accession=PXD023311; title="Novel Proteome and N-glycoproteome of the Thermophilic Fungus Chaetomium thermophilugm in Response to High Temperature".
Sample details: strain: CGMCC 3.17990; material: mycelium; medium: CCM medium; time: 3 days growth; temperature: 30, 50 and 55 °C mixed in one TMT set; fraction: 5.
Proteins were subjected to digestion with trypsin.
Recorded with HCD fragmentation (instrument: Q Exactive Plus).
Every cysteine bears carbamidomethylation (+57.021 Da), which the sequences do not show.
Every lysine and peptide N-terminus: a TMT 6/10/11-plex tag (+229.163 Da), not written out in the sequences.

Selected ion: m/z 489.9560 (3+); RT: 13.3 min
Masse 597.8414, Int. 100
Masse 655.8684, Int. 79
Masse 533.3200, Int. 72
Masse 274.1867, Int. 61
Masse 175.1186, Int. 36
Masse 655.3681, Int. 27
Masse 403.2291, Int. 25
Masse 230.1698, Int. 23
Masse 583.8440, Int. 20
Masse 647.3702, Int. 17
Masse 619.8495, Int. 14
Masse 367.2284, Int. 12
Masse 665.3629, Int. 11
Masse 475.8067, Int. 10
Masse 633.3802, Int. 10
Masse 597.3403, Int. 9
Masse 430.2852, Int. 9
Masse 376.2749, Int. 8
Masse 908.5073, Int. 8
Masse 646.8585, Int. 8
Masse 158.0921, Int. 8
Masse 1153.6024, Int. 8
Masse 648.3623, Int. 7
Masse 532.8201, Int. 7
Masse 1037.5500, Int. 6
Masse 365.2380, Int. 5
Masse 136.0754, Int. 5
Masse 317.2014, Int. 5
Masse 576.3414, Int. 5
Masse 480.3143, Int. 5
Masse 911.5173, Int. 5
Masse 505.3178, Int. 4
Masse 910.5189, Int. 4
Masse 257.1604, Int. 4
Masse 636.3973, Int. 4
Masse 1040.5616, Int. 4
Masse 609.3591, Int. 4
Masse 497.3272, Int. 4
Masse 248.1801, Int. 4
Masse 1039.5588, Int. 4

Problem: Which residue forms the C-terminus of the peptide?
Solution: Arginine, written R.

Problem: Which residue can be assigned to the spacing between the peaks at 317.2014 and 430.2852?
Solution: The spacing of 113.0838 matches leucine or isoleucine (L/I), whose residue mass is 113.0841.

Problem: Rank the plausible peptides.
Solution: SLYKDEVR - 99%

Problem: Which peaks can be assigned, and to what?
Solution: 136.08 Y immonium, 158.09 y(1)-NH3+, 175.12 y(1)+, 230.17 intact tag, 257.16 y(2)-NH3+, 274.19 y(2)+, 317.20 b(1)+, 403.23 y(3)+, 430.29 b(2)+, 475.81 b(4)++, 533.32 b(5)++, 597.84 b(6)++, 647.37 b(7)++

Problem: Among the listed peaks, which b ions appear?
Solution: b1, b2, b4, b5, b6 and b7.